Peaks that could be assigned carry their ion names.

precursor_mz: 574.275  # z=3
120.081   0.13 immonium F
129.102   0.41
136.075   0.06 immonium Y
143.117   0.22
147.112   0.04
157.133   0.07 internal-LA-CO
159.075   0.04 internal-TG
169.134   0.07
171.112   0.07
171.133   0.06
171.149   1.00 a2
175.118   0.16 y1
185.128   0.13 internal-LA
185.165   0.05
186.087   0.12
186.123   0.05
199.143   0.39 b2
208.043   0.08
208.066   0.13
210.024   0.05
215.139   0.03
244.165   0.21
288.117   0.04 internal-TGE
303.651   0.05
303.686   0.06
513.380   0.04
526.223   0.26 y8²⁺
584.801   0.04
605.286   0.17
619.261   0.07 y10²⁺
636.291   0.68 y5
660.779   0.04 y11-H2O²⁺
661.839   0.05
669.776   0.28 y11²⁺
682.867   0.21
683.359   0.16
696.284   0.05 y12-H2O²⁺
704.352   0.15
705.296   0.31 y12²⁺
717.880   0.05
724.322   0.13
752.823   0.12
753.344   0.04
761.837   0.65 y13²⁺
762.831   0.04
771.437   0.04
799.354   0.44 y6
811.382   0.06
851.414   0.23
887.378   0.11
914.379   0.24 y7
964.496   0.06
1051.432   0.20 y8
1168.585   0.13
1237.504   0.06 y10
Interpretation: VVLATGEHDYPGFC[Carbamidomethyl]R
Certainty: 0.99
Modified residues: carbamidomethylation on C14; Elemental formula: C76H113N21O23S; Monoisotopic mass: 1719.8039 Da; Share of listed intensity explained: 60%; Backbone bonds with an ion: 9 of 14; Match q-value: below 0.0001; Neutral mass: 1719.803 Da; Stretches of unproven order: G6-E7, P11-C14

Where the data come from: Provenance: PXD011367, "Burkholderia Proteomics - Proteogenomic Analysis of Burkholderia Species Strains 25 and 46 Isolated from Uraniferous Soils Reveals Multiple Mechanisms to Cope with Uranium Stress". Sample source (organism): Burkholderia sp. H5.7(2011). Recorded for this sample: strain: SRS-46; genome: SAMN08567954; material: cells; treatment: untreated (no uranium); dose: 0 µM uranium; time: 1 day; medium: 4 M medium with 0.04% yeast extract. Digestion enzyme: trypsin. Instrument: Q Exactive.